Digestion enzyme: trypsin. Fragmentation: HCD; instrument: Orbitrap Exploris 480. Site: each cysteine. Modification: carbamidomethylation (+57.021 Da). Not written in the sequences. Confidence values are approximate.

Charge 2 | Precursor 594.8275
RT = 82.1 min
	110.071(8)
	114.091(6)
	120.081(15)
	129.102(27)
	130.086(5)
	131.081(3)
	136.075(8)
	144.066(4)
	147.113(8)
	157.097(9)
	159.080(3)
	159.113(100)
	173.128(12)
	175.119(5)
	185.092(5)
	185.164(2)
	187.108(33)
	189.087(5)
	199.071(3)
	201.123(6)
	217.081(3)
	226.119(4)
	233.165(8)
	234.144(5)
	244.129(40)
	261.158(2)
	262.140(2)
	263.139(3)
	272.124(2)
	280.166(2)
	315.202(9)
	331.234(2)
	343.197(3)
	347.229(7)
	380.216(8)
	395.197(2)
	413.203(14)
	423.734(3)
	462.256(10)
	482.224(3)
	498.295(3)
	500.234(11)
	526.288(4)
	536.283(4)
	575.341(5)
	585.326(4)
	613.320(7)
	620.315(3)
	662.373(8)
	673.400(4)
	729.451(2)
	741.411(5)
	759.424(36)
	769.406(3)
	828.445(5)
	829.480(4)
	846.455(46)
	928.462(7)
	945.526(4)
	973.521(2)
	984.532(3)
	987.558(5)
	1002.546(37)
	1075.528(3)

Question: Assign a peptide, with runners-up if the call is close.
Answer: SVGVSPSLDLSK
Reliability: 99%

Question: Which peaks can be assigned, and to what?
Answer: 159.11 [a2]; 846.46 [y8]; 244.13 [b3]; 1002.55 [y10]; 759.42 [y7]; 187.11 [b2]; 129.10 [y1-H2O]; 413.20 [PSLD internal]; 173.13 [SL-CO internal]; 462.26 [y4]; 157.10 [VG internal]; 315.20 [a4]; 147.11 [y1]; 380.22 [y7++]; 662.37 [y6]; 347.23 [y3]; 613.32 [PSLDLS internal]; 201.12 [SL internal]; 575.34 [y5]; 234.14 [y2]; 185.09 [SP internal]; 741.41 [y7-H2O]; 130.09 [y1-NH3]; 828.45 [y8-H2O]; 945.53 [y9]; 526.29 [PSLDL internal]; 226.12 [b3-H2O]; 423.73 [y8++]; 343.20 [b4]; 984.53 [y10-H2O]; 272.12 [SPS internal]

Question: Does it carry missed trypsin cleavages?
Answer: None present.

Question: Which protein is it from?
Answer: Filamin-A (Flna, Q8BTM8), residues 962 to 973.